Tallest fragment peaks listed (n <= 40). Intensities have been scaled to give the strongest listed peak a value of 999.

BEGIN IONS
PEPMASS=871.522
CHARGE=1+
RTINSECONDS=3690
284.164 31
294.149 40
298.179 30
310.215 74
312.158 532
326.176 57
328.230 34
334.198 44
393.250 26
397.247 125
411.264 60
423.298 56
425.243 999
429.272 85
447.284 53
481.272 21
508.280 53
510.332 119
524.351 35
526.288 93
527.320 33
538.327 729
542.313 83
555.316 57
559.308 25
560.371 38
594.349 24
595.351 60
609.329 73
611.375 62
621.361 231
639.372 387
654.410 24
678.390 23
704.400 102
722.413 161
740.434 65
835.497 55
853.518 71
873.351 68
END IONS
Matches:
1) DPVILTTI	very strong, 99%
PTMs: none; Elemental formula: C40H70N8O13; Monoisotopic mass: 870.5062 Da; Matched intensity: 80%; Bond coverage: 5 of 7; Protein match: Ubiquitin carboxyl-terminal hydrolase 24 (USP24, Q9UPU5); Location: 335-342; Precursor neutral mass: 870.515 Da; Residues the ladder does not order: D1-V3
Fragment annotation:
* 284.164 = a3
* 310.215 = PVI internal
* 312.158 = b3
* 328.230 = ILT internal
* 334.198 = y3
* 397.247 = a4
* 423.298 = PVIL internal
* 425.243 = b4
* 429.272 = y4-H2O
* 447.284 = y4
* 510.332 = a5
* 524.351 = PVILT internal
* 538.327 = b5
* 560.371 = y5
* 611.375 = a6
* 621.361 = b6-H2O
* 639.372 = b6
* 722.413 = b7-H2O
* 740.434 = b7
* 853.518 = parent-H2O

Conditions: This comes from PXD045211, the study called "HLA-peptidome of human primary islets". In terms of species, the sample is from Homo sapiens. Experimental condition: material: pancreatic islets; clinical group: non-diabetic donor; treatment: none (untreated); extract: HLA class I-bound peptides (W6/32 immunoprecipitation). These peptides were analyzed without prior protease digestion. The instrument was timsTOF SCP.